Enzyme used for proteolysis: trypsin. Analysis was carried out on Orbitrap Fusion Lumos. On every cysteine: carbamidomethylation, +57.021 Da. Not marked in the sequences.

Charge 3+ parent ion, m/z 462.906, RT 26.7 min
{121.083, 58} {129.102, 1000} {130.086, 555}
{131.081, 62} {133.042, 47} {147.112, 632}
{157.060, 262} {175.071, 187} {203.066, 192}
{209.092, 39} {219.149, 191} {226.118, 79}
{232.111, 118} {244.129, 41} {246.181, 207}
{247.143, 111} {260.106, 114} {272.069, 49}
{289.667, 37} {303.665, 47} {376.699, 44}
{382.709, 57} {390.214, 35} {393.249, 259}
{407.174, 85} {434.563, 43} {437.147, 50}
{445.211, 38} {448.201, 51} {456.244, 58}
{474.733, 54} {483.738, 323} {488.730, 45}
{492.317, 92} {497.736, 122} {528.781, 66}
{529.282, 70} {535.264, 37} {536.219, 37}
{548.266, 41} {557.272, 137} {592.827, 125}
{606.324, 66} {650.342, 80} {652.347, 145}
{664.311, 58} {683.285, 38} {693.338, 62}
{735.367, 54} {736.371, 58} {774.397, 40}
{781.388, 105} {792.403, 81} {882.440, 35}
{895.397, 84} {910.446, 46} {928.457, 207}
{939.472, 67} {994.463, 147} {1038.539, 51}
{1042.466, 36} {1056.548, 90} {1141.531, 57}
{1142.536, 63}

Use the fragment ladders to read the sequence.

The precursor's neutral mass is 1385.696 Da, given m/z 462.906 and charge 3+.

y series, C-terminal end first, starting from the mass of water plus a proton (19.018):
y1 147.112: +128.094 = K
y2 246.181: +99.069 = V
y3 393.249: +147.068 = F
y4 492.317: +99.068 = V
y5 652.347: +160.030 = C(+57.02)
y6 781.388: +129.041 = E
y7 928.457: +147.069 = F
y8 1056.548: +128.091 = K
Final y -> MH+: 330.16 = residues not identified by this step

Take a proton (1.007) as the start and read the b series from the N-terminus:
b2 203.066: +202.059 = tentatively A + M, or D + S, order unknown
b? 606.324: +403.258 = residues not identified by this step
b? 735.367: +129.043 = E
b? 895.397: +160.030 = C(+57.02)
b? 994.463: +99.066 = V
b? 1141.531: +147.068 = F
From the final b ion to the full peptide (MH+, water subtracted): 227.16 = tentatively K + V, order unknown

b 203.066 plus y 1056.548 differs from the neutral mass plus two protons by 128.10 = K

So far the sequence reads [202.059]KKFECVFVK, with masses in place of the unread parts.

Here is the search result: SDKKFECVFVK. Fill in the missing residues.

SD accounts for the 202.059 gap (calc. 202.059).
The peptide's calculated mass is 1385.701 Da.

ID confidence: almost certain, 99%
Fragment assignments:
- y1, 147.112
- y2, 246.181
- y3, 393.249
- y4, 492.317
- y5, 652.347
- y6, 781.388
- y7, 928.457
- y8, 1056.548
- y8++, 528.781
- y9++, 592.827
- y10++, 650.342
- b2, 203.066
- b5, 606.324
- b5++, 303.665
- b6, 735.367
- b7, 895.397
- b7++, 448.201
- b8, 994.463
- b8++, 497.736
- b9, 1141.531
- y1-H2O, 129.102
- y1-NH3, 130.086
- y7-H2O, 910.446
- y8-H2O, 1038.539
- b8-H2O++, 488.730
- a2, 175.071
- int. VF-CO, 219.149
- int. CV-CO, 232.111
- int. DK, 244.129
- int. VF, 247.143
- int. CV, 260.106
- int. CVF, 407.174
- int. FEC, 437.147
- int. FECV, 536.219
- imm(C(cam)), 133.042
- y8++ iso1, 529.282
- b9 iso1, 1142.536